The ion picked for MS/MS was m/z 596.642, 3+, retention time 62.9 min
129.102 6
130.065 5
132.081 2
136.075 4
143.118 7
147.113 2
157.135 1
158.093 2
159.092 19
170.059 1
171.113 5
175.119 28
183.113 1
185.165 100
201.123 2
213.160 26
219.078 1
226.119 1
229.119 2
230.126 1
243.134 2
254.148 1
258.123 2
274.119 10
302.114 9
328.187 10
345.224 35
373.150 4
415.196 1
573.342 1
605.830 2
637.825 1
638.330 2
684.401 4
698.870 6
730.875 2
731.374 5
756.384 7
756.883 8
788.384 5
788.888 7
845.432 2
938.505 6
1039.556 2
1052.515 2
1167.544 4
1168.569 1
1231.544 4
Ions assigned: [(175.119, "y1 +R"), (345.224, "y3 +AV"), (637.825, "y11²⁺"), (730.875, "y12²⁺ +W"), (788.384, "y13²⁺ +D"), (213.160, "b2 +VL"), (328.187, "b3 +D"), (158.093, "y1-NH3"), (938.505, "y8-NH3"), (1039.556, "y9-NH3"), (605.830, "y11-CH4SO²⁺"), (698.870, "y12-CH4SO²⁺"), (756.384, "y13-CH4SO²⁺"), (185.165, "a2"), (143.118, "internal AV-CO"), (171.113, "internal AV"), (201.123, "internal LD-CO"), (219.078, "internal AM[+15.9949]"), (229.119, "internal LD"), (258.123, "internal WA"), (274.119, "internal DW-CO"), (302.114, "internal DW"), (373.150, "internal DWA"), (415.196, "internal LDW"), (159.092, "Imm-W"), (638.330, "y11²⁺+i"), (756.883, "y13-CH4SO²⁺+i"), (788.888, "y13²⁺+i")]
Peptide: VLDWAM[+15.9949]TPERLDAVR
Estimated confidence: probable
Mods: oxidation on M6 | Theoretical neutral mass: 1786.9036 Da | Cleavages seen: 5 of 14 | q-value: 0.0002 | Neutral mass: 1786.904 Da | Residues whose order the peaks leave open: V1-L2, A5-D12, A13-V14

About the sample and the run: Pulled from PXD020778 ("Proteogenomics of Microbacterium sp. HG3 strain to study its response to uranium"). organism=Microbacterium sp. The study examines the proteome of Microbacterium sp. HG3 exposed to 10 µM uranyl nitrate compared with unexposed control cultures. Samples were taken 30 min, 4 h and 24 h after exposure, and spectra were searched against a protein database derived from the strain's complete genome. Recorded for this sample: strain: HG3. Proteins were cut into peptides with trypsin. Acquisition instrument: Q Exactive HF.